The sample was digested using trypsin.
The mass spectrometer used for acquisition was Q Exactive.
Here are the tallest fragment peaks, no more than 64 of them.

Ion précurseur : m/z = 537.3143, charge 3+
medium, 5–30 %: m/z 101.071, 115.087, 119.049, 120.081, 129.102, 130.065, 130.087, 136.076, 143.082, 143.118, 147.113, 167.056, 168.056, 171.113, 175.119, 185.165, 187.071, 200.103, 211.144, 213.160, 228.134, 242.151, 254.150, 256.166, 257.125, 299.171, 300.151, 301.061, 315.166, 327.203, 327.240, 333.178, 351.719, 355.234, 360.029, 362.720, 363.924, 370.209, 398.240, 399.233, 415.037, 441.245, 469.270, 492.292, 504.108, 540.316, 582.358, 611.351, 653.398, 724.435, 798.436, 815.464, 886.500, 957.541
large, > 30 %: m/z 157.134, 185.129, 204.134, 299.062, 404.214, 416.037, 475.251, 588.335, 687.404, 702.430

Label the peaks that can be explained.
147.113 is y1, 204.134 is y2, 333.178 is y3, 404.214 is y4, 475.251 is y5, 588.335 is y6, 687.404 is y7, 815.464 is y8, 886.500 is y9, 957.541 is y10, 185.129 is b2, 256.166 is b3, 355.234 is b4, 582.358 is b6, 653.398 is b7, 724.435 is b8, 129.102 is y1-H2O, 130.087 is y1-NH3, 315.166 is y3-H2O, 798.436 is y8-NH3, 399.233 is y8-H2O++, 157.134 is a2, 327.240 is a4, 115.087 is internal-AA-CO, 143.082 is internal-AA, 143.118 is internal-AV-CO, 171.113 is internal-AV, 185.165 is internal-VI-CO, 187.071 is internal-EG, 200.103 is internal-AQ, 213.160 is internal-VI, 228.134 is internal-IN, 242.151 is internal-AAV, 257.125 is internal-NAA, 299.171 is internal-INA, 327.203 is internal-VIN, 370.209 is internal-INAA, 398.240 is internal-AVIN, 101.071 is imm(Q)

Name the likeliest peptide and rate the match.
IAAVINAAAQVIAAEGK
Estimated probability: 0.99
Lower-ranked matches: none close

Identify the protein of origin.
Alkyl hydroperoxide reductase AhpD (ahpD, A0AAW9CYW3, Burkholderia thailandensis), residues 159 to 175.

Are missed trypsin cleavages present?
Missed sites: 0.

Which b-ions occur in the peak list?
b2, b3, b4, b6, b7 and b8.

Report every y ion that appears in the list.
y1, y2, y3, y4, y5, y6, y7, y8, y9 and y10.